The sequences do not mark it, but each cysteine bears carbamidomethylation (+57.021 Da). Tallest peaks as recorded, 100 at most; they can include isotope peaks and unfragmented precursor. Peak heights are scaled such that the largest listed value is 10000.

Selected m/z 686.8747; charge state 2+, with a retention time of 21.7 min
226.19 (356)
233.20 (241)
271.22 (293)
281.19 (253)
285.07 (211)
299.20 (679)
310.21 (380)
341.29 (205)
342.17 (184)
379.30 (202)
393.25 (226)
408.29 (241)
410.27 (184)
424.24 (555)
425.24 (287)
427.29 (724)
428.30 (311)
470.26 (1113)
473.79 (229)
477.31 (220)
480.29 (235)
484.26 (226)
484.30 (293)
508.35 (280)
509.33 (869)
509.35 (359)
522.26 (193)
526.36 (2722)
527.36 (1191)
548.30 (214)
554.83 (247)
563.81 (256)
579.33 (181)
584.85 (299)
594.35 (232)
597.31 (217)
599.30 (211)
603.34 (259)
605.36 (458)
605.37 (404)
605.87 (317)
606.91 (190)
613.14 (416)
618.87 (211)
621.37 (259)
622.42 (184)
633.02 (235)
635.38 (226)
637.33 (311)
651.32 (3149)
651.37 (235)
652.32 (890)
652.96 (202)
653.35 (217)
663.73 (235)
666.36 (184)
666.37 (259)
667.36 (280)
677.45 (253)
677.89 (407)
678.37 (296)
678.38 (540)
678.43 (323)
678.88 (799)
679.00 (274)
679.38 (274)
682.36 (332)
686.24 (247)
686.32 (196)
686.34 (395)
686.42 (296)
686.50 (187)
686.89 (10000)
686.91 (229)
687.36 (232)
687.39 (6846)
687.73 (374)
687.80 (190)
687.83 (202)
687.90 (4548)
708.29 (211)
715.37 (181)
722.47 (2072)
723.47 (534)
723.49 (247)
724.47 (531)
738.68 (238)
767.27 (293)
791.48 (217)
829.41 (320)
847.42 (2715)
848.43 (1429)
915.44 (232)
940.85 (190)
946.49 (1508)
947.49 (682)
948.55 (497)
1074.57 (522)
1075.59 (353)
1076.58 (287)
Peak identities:
  651.32 y5
  526.36 b5
  847.42 y7
  722.47 b7
  946.49 y8
  848.43 y7+i
  527.36 b5+i
  509.33 b5-NH3
  427.29 b4
  947.49 y8+i
  299.20 b3
  424.24 y7(2+)
  723.47 b7+i
  1074.57 y9
  605.36 b6-H2O
  677.89 prec-H2O(2+)
  310.21 y2
  1075.59 y9+i
  829.41 y7-H2O
  271.22 a3
  425.24 y3
  508.35 b5-H2O
  281.19 b3-H2O
  408.29 y3-NH3
  594.35 y10(2+)
  473.79 y8(2+)
  791.48 a8
  410.27 b4-NH3
Best match: NALKVPVPEDKY (99%)
PTMs: none; Intensity explained: 36%; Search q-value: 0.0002; Species: Homo sapiens; Observed mass: 1371.735 Da; Residues the ladder does not order: N1-A2, P6-V7, P8-E9, K11-Y12

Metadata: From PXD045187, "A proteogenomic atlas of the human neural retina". The sample analysed here came from Homo sapiens. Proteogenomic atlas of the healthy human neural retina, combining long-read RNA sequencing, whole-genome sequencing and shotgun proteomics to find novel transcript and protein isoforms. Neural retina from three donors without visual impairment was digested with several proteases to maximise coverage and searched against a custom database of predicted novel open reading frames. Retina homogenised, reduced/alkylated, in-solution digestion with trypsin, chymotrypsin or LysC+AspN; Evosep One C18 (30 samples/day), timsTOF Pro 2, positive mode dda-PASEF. The proteins underwent chymotrypsin digestion. Instrument = timsTOF Pro 2. Fragment m/z values are accurate only to about 0.5.